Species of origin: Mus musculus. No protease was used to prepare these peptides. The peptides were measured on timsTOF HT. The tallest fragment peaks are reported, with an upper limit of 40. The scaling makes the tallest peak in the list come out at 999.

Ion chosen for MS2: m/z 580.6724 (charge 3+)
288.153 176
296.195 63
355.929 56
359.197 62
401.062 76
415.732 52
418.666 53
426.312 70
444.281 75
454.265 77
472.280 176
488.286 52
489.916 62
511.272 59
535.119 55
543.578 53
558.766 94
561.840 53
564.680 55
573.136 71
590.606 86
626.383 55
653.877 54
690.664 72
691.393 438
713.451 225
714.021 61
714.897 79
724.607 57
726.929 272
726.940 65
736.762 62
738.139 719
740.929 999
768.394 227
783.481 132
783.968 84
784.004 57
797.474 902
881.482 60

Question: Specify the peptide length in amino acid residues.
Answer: Number of residues: 16.

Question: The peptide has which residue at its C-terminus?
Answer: Q = glutamine.

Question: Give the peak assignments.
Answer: b3 at 288.153, b4 at 359.197, a5 at 444.281, b5-H2O at 454.265, b5 at 472.280, b13 2+ at 691.393, b7 at 713.451, y13 2+ at 726.929, b14 2+ at 740.929, y14 2+ at 783.481, b15 2+ at 797.474

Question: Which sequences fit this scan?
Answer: SSLALKLPETRGQVLQ, 0.99

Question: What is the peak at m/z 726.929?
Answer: Ion y13 2+ is the peak at m/z 726.929: the last 13 residues (ALKLPETRGQVLQ), charge 2+.

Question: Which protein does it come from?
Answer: Synaptic vesicle glycoprotein 2A (Sv2a, Q9JIS5), residues 727 to 742.

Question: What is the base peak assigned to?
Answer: m/z 740.929, ion b14 2+, the first 14 residues (SSLALKLPETRGQV), charge 2+.

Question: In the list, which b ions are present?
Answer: b3, b4, b5, b7, b13, b14 and b15.